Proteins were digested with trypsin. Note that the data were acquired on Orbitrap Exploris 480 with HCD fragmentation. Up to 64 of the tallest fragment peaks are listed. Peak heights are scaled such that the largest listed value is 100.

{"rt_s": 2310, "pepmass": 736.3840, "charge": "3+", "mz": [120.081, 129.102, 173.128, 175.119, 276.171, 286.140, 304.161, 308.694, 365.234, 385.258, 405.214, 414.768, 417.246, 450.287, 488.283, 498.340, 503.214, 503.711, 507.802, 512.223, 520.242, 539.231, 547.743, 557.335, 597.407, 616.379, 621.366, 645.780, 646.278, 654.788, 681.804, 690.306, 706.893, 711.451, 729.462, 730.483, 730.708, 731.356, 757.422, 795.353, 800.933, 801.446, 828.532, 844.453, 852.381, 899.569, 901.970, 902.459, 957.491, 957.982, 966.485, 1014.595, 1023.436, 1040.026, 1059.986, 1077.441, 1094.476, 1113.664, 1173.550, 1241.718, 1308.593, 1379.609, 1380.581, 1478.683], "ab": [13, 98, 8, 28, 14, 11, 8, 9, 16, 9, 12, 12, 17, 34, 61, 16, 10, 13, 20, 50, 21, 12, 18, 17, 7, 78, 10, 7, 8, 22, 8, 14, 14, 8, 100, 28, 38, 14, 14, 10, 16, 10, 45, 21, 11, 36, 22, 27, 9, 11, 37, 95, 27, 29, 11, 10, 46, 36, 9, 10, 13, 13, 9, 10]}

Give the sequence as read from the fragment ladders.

The precursor is at m/z 736.3840, its charge is 3+, and its neutral mass is 2206.130 Da.

y ions, from the C-terminus, starting at water plus a proton (19.018):
y1 175.119: +156.101 = R
y2 304.161: +129.042 = E
y3 417.246: +113.085 = L/I
y4 488.283: +71.037 = A
y5 616.379: +128.096 = K
y6 729.462: +113.083 = L/I
y7 828.532: +99.070 = V
y8 899.569: +71.037 = A
y9 1014.595: +115.026 = D
y10 1113.664: +99.069 = V
y 1241.718: +128.054 = a gap that could be Q, or A + G
What is left from the last y ion to MH+: 965.42 = a gap, left open

b ions, from the N-terminus, starting at a proton (1.007):
b2 276.171: +275.164 = a gap that could be F + K
b3 405.214: +129.043 = E
b4 520.242: +115.028 = D
b 795.353: +275.111 = a gap that could be F + Q, or K + M(+15.99), or M(+15.99) + Q
b 852.381: +57.028 = G
b 1023.436: +171.055 = a gap that could be G + N
b 1094.476: +71.040 = A
b 1379.609: +285.133 = a gap that could be E + R, or V + W
b 1478.683: +99.074 = V

Joining the ladders at b 852.381 and y 1241.718: 114.05 = N
Joining the ladders at b 1023.436 and y 1241.718: 57.01 = G

These steps get as far as <275.164>ED<275.111>GNGAVDAVLKALER, leaving the gaps open. L = Leu or Ile.

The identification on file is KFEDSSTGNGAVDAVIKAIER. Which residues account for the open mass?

275.164: KF, 275.163 by calculation
275.111: SST, 275.112 by calculation
Its calculated mass is 2206.123 Da, and the precursor gives 2206.130.

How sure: 99%
Peak assignments:
  729.46 y6
  1014.60 y9
  616.38 y5
  488.28 y4
  512.22 b10^2
  1094.48 b11
  828.53 y7
  730.71 prec-17^3
  966.49 y19^2
  899.57 y8
  1113.66 y10
  450.29 y8^2
  1040.03 y20^2
  175.12 y1
  1023.44 b10
  901.97 y18^2
  654.79 b13^2
  844.45 y17^2
  520.24 b4
  507.80 y9^2
  547.74 b11^2
  417.25 y3
  557.34 y10^2
  800.93 y16^2
  365.23 y6^2
  706.89 y14^2
  757.42 y15^2
  276.17 b2
  690.31 b14^2
  1379.61 b14
  503.71 b10-17^2
  120.08 Imm-F
  539.23 b11-17^2
  414.77 y7^2
  405.21 b3
  286.14 internal-AVD
  852.38 b8
  957.98 y19-17^2
  1077.44 b11-17
  795.35 b7
  503.21 b4-17
  621.37 y12^2
  1478.68 b15
  1241.72 y12
  308.69 y5^2
  957.49 y19-18^2
  646.28 b13-17^2
  304.16 y2
  711.45 y6-18
  645.78 b13-18^2